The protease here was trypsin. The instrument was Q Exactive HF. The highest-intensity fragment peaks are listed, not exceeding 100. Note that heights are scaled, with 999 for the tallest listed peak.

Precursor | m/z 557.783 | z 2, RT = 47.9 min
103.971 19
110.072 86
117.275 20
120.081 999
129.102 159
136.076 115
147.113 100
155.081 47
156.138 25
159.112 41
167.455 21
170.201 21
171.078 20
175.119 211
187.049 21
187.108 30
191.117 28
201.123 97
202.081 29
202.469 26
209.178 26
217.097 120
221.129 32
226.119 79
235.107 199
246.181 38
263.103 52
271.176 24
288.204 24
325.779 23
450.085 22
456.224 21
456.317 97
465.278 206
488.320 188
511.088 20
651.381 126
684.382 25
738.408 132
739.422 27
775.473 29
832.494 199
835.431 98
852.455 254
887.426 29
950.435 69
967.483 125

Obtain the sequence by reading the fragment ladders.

The precursor at m/z 557.783, charge 2+, has a neutral mass of 1113.551 Da.

y ladder, read from the C-terminal end, beginning with water plus a proton (19.018):
y1 175.119: +156.101 = R
y2 288.204: +113.085 = L/I
y4 488.320: +200.116 = tentatively L/I + S, or T + V, order unknown
y5 651.381: +163.061 = Y
y6 738.408: +87.027 = S
y7 852.455: +114.047 = N
y8 967.483: +115.028 = D
Last y ion to whole peptide (MH+): 147.08 = F

These singly charged ions give only part of the sequence: FDNSY[200.116 Da]LR. Leu and Ile weigh the same, so both are written L.

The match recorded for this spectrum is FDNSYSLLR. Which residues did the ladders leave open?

- SL: calculated 200.116, observed 200.116
Whole peptide: calculated 1113.545 Da, measured 1113.551.

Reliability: 90%
Fragment matches:
ion	m/z
F immonium	120.081
Y immonium	136.076
y1	175.119
int. SL	201.123
int. NS	202.081
a2	235.107
b2	263.103
y2-NH3	271.176
y2	288.204
y4	488.320
y5	651.381
y6	738.408
y7-NH3	835.431
y7	852.455
y8	967.483